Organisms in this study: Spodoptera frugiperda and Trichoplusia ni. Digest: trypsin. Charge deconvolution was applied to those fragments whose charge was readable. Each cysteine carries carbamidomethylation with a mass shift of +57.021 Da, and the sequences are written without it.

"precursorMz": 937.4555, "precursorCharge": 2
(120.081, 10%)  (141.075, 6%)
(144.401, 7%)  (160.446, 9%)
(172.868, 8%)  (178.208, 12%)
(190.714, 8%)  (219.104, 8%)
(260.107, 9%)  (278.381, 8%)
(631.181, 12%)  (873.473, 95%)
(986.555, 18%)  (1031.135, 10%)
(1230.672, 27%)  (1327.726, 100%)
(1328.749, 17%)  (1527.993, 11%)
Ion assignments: 873.47: y(9); 986.56: y(10); 1230.67: y(12); 1327.73: y(13); 260.11: b(2); 120.08: imm F
Suggested sequence: MQGDDPPFLPVGTDVSAK, 90%
Modifications: none
Elemental formula: C82H128N20O28S
Theoretical neutral mass: 1872.8928 Da
Error: +2.0 ppm
Intensity explained: 69%
Order taken from the database: M1-Q2, G3-D5, P7-F8, P10-K18